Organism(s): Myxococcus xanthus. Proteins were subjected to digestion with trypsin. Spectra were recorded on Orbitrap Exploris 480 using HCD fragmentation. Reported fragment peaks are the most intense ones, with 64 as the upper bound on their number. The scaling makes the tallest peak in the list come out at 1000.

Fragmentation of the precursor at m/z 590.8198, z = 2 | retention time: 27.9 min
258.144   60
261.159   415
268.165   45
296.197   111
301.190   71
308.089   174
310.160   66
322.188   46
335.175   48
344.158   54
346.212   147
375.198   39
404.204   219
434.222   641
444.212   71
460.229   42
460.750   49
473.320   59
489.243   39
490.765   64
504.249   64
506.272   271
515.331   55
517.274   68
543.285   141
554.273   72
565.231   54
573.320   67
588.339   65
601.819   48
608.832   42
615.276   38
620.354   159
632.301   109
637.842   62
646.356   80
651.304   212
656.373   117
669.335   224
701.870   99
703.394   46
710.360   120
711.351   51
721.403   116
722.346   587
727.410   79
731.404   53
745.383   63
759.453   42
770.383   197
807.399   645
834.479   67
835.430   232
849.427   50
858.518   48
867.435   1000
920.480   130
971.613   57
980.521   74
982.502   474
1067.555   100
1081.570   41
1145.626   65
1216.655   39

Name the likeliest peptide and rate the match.
  VVFIAFEEAR	confident, 99%

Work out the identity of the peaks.
375.20,y3
651.30,y5
722.35,y6
835.43,y7
982.50,y8
1081.57,y9
346.21,b3
Likely co-fragmented peptide: LSLPTYPFSR, charge 2, m/z 590.82; its peaks: y4 506.27, y5 669.34, y6 770.38, y7 867.44, y8 980.52, y9 1067.56